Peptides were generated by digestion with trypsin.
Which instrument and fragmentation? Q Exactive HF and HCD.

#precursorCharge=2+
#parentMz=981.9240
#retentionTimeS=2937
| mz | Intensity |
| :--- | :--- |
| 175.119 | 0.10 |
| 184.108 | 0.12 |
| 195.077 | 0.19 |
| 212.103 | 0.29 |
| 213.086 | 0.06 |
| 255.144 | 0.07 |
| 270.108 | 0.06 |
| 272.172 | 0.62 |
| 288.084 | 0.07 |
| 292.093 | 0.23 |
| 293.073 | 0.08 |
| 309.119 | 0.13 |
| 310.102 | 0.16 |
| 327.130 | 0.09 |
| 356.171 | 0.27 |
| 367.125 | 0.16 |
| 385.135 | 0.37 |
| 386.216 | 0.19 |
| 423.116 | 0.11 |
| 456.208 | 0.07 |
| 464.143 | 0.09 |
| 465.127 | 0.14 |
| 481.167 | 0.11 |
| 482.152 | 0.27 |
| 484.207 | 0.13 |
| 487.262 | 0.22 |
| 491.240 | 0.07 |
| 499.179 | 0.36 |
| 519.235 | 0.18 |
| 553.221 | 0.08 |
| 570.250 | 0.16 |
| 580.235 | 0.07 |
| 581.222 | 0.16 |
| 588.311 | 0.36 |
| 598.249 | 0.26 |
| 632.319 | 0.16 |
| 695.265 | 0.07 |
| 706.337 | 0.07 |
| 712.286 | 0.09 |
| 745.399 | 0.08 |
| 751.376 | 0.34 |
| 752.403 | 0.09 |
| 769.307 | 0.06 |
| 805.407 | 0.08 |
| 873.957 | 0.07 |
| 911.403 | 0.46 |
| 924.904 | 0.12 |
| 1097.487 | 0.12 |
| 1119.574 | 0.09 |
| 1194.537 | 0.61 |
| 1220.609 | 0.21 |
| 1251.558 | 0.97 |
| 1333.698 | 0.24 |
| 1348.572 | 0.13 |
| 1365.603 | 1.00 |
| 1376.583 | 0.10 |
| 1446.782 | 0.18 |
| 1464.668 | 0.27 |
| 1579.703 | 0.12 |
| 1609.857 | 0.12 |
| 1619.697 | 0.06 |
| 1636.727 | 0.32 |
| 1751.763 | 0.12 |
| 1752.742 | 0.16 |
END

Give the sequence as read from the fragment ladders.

For the precursor at m/z 981.9240 in charge state 2+, the neutral mass is 1961.833 Da.

y fragments, read from the C-terminus, starting with one water and one proton (19.018):
y1 175.119: +156.101 = R
y2 272.172: +97.053 = P
y3 386.216: +114.044 = N
y4 487.262: +101.046 = T
y5 588.311: +101.049 = T
y6 751.376: +163.065 = Y
y7 911.403: +160.027 = C(+57.02)
y8 1097.487: +186.084 = W
y9 1194.537: +97.050 = P
y10 1251.558: +57.021 = G
y11 1365.603: +114.045 = N
y12 1464.668: +99.065 = V
y13 1579.703: +115.035 = D
y14 1636.727: +57.024 = G
y15 1751.763: +115.036 = D
The last y ion falls 211.08 short of MH+, which corresponds to a mass that would fit N + P

In the b series, reading runs from the N-terminus and begins at a proton (1.007):
b2 212.103: +211.096 = a mass that would fit N + P
b3 327.130: +115.027 = D
b5 499.179: +172.049 = a mass that would fit D + G
b6 598.249: +99.070 = V
b7 712.286: +114.037 = N
b8 769.307: +57.021 = G

So far the sequence reads <gap 211.096>DGDVNGPWC[Carbamidomethyl]YTTNPR, with masses in place of the unread parts.

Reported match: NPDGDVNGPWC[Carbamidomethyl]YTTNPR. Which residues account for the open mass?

Gap 211.096 -> NP (211.096)
Whole peptide: calculated 1961.833 Da, measured 1961.833.

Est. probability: 99%
Ions assigned: 1365.603 is y11+, 1251.558 is y10+, 272.172 is y2+, 1194.537 is y9+, 911.403 is y7+, 385.135 is int PDGD, 499.179 is b5+, 588.311 is y5+, 751.376 is y6+, 1636.727 is y14+, 212.103 is b2+, 1464.668 is y12+, 482.152 is b5-NH3+, 598.249 is b6+, 487.262 is y4+, 386.216 is y3+, 195.077 is b2-NH3+, 570.250 is a6+, 581.222 is b6-NH3+, 367.125 is b4-NH3+, 310.102 is b3-NH3+, 484.207 is int PDGDV, 1348.572 is y11-NH3+, 309.119 is b3-H2O+, 1751.763 is y15+, 184.108 is a2+, 924.904 is y16++, 1579.703 is y13+, 1097.487 is y8+, 481.167 is b5-H2O+, 175.119 is y1+, 327.130 is b3+, 712.286 is b7+, 288.084 is int DGD, 255.144 is y2-NH3+, 695.265 is b7-NH3+, 580.235 is b6-H2O+, 1619.697 is y14-NH3+, 769.307 is b8+, 270.108 is int PDG, 213.086 is int PD